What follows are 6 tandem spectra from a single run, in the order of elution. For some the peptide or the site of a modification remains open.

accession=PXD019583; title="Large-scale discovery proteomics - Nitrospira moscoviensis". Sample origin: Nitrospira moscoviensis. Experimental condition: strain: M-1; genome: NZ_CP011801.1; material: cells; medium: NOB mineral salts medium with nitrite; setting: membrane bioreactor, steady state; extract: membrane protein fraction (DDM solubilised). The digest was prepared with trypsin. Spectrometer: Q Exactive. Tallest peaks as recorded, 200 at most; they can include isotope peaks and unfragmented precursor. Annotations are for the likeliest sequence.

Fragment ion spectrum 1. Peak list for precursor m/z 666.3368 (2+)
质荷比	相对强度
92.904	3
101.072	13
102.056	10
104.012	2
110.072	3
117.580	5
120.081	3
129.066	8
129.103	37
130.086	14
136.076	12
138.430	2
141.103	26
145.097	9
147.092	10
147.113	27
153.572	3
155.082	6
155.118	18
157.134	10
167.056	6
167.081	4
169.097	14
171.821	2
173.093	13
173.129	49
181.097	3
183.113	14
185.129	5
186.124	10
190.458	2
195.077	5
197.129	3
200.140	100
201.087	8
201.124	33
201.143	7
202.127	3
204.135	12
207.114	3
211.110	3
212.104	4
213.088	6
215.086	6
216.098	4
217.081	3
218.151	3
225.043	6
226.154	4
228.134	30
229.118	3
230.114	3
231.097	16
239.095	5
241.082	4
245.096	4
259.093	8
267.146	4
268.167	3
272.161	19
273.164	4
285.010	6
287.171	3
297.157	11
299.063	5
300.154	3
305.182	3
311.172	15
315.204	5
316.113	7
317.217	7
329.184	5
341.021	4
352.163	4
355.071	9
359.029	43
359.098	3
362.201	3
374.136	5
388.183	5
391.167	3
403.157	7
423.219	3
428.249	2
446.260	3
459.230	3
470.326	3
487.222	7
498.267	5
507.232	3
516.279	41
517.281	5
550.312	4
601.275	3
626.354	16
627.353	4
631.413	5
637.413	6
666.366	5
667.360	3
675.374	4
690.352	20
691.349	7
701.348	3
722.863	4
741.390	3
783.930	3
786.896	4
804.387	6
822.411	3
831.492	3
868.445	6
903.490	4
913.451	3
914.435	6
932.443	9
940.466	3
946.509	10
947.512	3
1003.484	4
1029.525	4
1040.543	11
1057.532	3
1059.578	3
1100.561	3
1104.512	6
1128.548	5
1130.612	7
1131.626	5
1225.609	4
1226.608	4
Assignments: -
Putative peptide: no peptide assigned
Measured neutral mass: 1330.659 Da

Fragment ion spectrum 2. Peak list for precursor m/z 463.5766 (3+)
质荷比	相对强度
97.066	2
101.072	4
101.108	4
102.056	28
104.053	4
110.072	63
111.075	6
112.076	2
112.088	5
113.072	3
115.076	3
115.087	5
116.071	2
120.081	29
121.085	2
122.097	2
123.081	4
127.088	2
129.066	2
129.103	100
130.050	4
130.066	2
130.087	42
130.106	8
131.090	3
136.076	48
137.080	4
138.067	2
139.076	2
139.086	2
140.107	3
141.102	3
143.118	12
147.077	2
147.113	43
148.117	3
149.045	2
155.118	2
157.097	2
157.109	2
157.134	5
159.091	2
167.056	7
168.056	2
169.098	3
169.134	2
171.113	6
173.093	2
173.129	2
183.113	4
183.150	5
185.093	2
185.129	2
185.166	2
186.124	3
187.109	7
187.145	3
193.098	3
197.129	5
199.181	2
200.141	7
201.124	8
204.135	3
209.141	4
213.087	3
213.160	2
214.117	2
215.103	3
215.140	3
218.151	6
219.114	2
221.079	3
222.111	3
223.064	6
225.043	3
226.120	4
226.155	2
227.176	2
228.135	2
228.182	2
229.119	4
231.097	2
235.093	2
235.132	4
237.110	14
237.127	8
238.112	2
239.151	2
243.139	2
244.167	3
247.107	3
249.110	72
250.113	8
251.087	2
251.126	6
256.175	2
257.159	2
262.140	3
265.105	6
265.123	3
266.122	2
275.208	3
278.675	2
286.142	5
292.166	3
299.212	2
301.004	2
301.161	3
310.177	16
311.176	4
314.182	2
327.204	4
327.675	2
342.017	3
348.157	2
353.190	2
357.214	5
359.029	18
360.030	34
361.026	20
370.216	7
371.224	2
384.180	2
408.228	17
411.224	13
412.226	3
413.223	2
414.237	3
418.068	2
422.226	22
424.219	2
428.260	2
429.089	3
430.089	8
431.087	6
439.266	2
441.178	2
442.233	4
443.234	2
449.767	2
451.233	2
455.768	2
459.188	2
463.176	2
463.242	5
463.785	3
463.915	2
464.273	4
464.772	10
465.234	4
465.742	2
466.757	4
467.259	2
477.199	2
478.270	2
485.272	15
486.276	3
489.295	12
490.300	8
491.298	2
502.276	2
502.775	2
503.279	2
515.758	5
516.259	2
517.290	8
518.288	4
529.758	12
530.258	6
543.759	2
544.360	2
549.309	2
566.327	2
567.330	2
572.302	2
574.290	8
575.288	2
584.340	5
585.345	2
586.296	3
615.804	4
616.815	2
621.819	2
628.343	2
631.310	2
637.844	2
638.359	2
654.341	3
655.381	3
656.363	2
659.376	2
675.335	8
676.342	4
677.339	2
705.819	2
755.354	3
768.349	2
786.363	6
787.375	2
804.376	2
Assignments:
147.113 y1 +K
310.177 y2 +Y
411.224 y3 +T
574.290 y4 +Y
675.335 y5 +T
804.376 y6 +E
200.141 b2 +AK
257.159 b3 +G
485.272 b5 +LD
243.139 b5(2+)
584.340 b6 +V
129.103 y1-18
130.087 y1-17
292.166 y2-18
147.077 y2-17(2+)
786.363 y6-18
183.113 b2-17
239.151 b3-18
566.327 b6-18
463.242 precursor(3+)
286.142 internal GLD
414.237 internal KGLD
101.108 immonium K
102.056 immonium E
136.076 immonium Y
131.090 y1-17 13C
137.080 immonium Y 13C
148.117 y1 13C
412.226 y3 13C
486.276 b5 13C
567.330 b6-18 13C
585.345 b6 13C
676.342 y5 13C
677.339 y5 13C2
Putative peptide: AKGLDVETYTYK picked at isotope +1 (99%)
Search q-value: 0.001
Measured neutral mass: 1387.708 Da (M+1 peak)
Residues the ladder does not order: A1-K2, L4-D5

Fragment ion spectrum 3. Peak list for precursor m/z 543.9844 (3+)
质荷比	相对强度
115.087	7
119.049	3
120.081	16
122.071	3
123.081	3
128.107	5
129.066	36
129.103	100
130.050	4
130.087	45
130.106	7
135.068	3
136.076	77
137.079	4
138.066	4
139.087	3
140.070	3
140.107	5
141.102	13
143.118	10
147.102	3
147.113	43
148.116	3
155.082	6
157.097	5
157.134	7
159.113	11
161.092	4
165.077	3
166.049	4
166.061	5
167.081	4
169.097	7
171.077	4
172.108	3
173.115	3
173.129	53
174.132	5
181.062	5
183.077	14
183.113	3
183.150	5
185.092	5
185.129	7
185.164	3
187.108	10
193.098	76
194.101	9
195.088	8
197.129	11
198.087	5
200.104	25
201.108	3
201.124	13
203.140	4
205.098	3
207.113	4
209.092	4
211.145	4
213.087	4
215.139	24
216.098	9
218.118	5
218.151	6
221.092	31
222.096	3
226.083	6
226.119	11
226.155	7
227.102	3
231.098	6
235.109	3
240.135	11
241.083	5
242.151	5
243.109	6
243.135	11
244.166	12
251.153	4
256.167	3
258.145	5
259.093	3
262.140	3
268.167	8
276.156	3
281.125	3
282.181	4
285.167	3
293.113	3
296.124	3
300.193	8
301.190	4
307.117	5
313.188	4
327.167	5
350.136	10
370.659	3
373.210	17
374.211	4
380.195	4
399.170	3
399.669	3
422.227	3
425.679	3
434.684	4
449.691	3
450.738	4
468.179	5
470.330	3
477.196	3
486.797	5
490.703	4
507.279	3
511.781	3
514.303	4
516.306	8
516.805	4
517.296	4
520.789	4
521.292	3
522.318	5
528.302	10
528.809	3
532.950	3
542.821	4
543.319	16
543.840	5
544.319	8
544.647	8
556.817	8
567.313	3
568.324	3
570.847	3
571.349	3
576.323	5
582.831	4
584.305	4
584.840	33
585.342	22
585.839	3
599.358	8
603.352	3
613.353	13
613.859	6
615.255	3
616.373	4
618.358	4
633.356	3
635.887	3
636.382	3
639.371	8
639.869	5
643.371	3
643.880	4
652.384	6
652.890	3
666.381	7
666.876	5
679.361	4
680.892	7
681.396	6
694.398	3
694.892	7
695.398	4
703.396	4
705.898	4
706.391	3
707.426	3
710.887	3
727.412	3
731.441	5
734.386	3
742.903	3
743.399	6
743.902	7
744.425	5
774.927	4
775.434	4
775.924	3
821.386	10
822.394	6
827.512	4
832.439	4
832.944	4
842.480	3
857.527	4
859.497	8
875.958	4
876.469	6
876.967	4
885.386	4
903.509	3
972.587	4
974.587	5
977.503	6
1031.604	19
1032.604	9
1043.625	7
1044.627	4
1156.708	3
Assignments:
147.113 y1 +K
262.140 y2 +D
618.358 y5 +RLS
731.441 y6 +L
859.497 y7 +Q
972.587 y8 +L
486.797 y8(2+)
1043.625 y9 +A
522.318 y9(2+)
1156.708 y10 +I
707.426 y12(2+) +KE
216.098 b2 +TN
129.103 y1-18
130.087 y1-17
842.480 y7-17
198.087 b2-18
327.167 b3-17
130.106 y1-18 13C
148.116 y1 13C
1044.627 y9 13C
Putative peptide: TNKEIALQLRLSDK picked at isotope +1 (90%)
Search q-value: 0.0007
Measured neutral mass: 1628.931 Da (M+1 peak)
Residues the ladder does not order: T1-N2, K3-E4, R10-S12

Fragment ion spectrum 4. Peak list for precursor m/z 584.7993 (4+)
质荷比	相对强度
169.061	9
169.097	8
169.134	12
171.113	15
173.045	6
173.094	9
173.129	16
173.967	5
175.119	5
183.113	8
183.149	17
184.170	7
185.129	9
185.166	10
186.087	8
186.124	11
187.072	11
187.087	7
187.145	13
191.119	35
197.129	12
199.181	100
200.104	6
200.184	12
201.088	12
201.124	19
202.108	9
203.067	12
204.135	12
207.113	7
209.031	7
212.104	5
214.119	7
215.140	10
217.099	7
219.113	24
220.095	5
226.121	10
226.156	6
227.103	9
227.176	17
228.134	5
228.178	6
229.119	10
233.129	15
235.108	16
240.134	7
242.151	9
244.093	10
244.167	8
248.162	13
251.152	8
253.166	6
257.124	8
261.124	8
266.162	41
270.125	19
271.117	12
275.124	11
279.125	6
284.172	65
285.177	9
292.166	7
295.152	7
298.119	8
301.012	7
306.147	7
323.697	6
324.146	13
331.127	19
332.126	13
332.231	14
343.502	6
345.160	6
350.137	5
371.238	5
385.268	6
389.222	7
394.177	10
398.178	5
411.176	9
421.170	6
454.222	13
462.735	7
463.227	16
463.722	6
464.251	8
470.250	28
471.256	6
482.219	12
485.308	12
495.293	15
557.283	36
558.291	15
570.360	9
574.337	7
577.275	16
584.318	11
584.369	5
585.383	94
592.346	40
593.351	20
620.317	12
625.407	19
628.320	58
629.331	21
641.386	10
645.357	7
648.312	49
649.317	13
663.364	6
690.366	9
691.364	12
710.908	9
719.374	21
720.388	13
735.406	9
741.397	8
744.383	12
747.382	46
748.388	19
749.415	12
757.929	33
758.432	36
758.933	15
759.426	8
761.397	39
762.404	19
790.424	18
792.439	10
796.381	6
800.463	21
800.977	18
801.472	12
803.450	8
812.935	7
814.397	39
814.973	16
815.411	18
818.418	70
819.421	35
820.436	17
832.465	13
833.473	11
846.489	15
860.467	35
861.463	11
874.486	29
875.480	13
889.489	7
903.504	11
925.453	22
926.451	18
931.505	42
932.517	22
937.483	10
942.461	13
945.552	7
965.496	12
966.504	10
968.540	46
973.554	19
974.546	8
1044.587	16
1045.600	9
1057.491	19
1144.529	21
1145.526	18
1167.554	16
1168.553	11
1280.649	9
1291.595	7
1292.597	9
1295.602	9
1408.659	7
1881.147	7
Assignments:
284.172 y2 +HK
470.250 y3 +W
557.283 y4 +S
628.320 y5 +A
814.397 y6 +W
942.461 y7 +Q
1057.491 y8 +D
1144.529 y9 +S
1291.595 y10 +F
227.176 b2 +IL
803.450 b7
874.486 b8 +A
973.554 b9 +V
1044.587 b10 +A
761.397 b14(2+)
266.162 y2-18
306.147 y5-17(2+)
796.381 y6-18
925.453 y7-17
462.735 y7-18(2+)
463.227 y7-17(2+)
199.181 a2
846.489 a8
945.552 a9
242.151 internal AAV
331.127 internal SDQ
332.126 internal FSD-18
350.137 internal FSD
389.222 internal AVAF
411.176 internal SWH
421.170 internal AFSD
482.219 internal ASWH
200.184 a2 13C
228.178 b2 13C
285.177 y2 13C
471.256 y3 13C
558.291 y4 13C
926.451 y7-17 13C
1145.526 y9 13C
1292.597 y10 13C
Putative peptide: ILGERYAAVAFSDQWASWHK picked at isotope +1 (99%)
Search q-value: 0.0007
Measured neutral mass: 2335.168 Da (M+1 peak)
Residues the ladder does not order: G3-A7, H19-K20

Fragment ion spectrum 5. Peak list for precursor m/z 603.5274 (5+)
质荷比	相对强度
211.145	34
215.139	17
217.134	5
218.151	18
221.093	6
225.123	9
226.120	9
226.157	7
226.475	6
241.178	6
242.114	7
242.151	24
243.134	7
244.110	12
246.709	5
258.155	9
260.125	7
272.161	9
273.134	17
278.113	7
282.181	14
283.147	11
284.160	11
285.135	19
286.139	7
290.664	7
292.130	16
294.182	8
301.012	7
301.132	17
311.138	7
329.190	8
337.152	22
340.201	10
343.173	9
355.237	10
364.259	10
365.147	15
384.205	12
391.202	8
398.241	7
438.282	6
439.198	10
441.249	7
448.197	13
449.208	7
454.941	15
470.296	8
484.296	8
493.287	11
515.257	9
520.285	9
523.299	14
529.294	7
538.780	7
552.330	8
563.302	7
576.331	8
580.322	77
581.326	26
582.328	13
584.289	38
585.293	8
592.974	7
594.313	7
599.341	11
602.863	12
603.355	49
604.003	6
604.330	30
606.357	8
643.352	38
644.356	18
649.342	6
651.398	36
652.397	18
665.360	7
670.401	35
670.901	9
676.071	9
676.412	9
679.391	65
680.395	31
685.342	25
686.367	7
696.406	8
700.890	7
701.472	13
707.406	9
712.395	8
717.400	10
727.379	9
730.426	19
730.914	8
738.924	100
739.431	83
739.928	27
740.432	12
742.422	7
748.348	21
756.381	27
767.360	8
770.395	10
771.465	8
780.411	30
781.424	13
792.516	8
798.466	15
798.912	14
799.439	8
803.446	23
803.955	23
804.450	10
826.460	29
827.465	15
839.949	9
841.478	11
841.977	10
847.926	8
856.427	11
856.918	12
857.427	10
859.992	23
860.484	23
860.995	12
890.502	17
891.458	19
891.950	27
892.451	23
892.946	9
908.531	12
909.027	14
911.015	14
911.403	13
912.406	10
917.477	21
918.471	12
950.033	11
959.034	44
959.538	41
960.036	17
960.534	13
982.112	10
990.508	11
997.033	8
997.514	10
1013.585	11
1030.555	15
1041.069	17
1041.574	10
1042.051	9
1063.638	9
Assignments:
584.289 y5
685.342 y6 +T
343.173 y6(2+)
756.381 y7 +A
520.285 y10(2+) +ALV
738.924 y14(2+)
803.446 y15(2+) +E
859.992 y16(2+) +L
959.034 y18(2+) +PT
272.161 b3 +ALS
950.033 y18-18(2+)
585.293 y5 13C
739.431 y14(2+) 13C
739.928 y14(2+) 13C2
740.432 y14(2+) 13C3
959.538 y18(2+) 13C
960.036 y18(2+) 13C2
960.534 y18(2+) 13C3
Putative peptide: ALSGGYVFHYPTLEPALRALVATGQRSH picked at isotope +2 (90%)
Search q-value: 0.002
Measured neutral mass: 3012.601 Da (M+2 peak)
Residues the ladder does not order: A1-S3, G4-Y10, P11-T12, P15-R18, A19-V21, G24-H28

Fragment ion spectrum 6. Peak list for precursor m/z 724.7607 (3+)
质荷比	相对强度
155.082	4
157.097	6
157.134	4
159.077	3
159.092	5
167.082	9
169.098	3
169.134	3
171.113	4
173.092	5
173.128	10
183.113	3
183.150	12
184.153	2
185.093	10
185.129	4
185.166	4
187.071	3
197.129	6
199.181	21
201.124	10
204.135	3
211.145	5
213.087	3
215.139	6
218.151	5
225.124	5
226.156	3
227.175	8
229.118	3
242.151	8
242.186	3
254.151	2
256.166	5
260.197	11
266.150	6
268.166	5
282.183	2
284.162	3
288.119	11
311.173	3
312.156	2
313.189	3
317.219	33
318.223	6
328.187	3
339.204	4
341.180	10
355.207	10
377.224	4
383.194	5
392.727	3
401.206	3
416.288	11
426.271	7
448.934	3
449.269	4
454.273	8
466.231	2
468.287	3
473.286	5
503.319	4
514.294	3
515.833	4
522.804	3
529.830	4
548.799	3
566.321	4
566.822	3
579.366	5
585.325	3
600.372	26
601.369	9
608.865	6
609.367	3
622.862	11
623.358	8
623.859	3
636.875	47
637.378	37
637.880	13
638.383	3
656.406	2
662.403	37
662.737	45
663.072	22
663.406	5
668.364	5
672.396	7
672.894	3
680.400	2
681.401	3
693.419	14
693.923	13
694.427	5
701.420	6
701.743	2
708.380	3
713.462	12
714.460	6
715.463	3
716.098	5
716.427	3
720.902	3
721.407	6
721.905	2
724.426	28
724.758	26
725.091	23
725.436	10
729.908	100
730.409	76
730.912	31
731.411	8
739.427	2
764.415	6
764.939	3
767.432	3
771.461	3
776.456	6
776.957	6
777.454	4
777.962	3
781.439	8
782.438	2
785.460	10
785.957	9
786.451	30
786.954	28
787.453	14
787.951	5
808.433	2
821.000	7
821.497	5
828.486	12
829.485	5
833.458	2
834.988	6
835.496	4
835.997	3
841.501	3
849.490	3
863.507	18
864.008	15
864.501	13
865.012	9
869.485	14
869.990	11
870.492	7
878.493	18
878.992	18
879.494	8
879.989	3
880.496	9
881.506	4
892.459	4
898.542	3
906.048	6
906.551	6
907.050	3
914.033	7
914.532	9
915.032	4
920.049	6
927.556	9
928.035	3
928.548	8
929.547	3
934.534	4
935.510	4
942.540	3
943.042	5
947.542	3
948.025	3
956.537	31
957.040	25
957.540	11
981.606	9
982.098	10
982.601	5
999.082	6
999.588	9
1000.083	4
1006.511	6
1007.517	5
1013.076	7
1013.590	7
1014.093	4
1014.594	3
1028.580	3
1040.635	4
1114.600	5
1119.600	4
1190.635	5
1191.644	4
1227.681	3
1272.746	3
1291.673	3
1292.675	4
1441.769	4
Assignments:
260.197 y2 +IK
317.219 y3 +G
416.288 y4 +V
503.319 y5 +S
600.372 y6 +P
713.462 y7 +L
828.486 y8 +D
927.556 y9 +V
1040.635 y10 +L
662.403 y18(3+)
187.071 b2 +AD
449.269 b8(2+)
522.804 b9(2+) +F
566.321 b10(2+) +S
622.862 b11(2+) +L
672.396 b12(2+) +V
729.908 b13(2+) +D
786.451 b14(2+) +L
834.988 b15(2+) +P
878.493 b16(2+) +S
928.035 b17(2+) +V
956.537 b18(2+) +G
1013.076 b19(2+) +I
242.186 y2-18
781.439 b7-17
880.496 b8-17
514.294 b9-17(2+)
1114.600 b10-17
1227.681 b11-17
1441.769 b13-17
720.902 b13-18(2+)
869.485 b16-18(2+)
947.542 b18-18(2+)
948.025 b18-17(2+)
159.077 a2
724.426 precursor(3+)
157.097 internal VG
167.082 internal PS-18
171.113 internal GI
173.128 internal SL-28
183.113 internal SL-18
183.150 internal LP-28
185.093 internal PS
201.124 internal SL
211.145 internal LP
229.118 internal DL
266.150 internal PSV-18
284.162 internal PSV
328.187 internal LVD
184.153 internal LP-28 13C
318.223 y3 13C
566.822 b10(2+) 13C
601.369 y6 13C
623.358 b11(2+) 13C
623.859 b11(2+) 13C2
662.737 y18(3+) 13C
663.072 y18(3+) 13C2
663.406 y18(3+) 13C3
672.894 b12(2+) 13C
714.460 y7 13C
715.463 y7 13C2
721.407 b13-18(2+) 13C
721.905 b13-18(2+) 13C2
724.758 precursor(3+) 13C
725.091 precursor(3+) 13C2
730.409 b13(2+) 13C
730.912 b13(2+) 13C2
731.411 b13(2+) 13C3
782.438 b7-17 13C
786.954 b14(2+) 13C
787.453 b14(2+) 13C2
787.951 b14(2+) 13C3
829.485 y8 13C
835.496 b15(2+) 13C
835.997 b15(2+) 13C2
869.990 b16-18(2+) 13C
870.492 b16-18(2+) 13C2
878.992 b16(2+) 13C
879.494 b16(2+) 13C2
879.989 b16(2+) 13C3
881.506 b8-17 13C
957.040 b18(2+) 13C
957.540 b18(2+) 13C2
Putative peptide: ADVRRSLVFSLVDLPSVGIK picked at isotope +1 (99%)
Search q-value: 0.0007
Measured neutral mass: 2171.260 Da (M+1 peak)
Residues the ladder does not order: A1-D2, V3-V8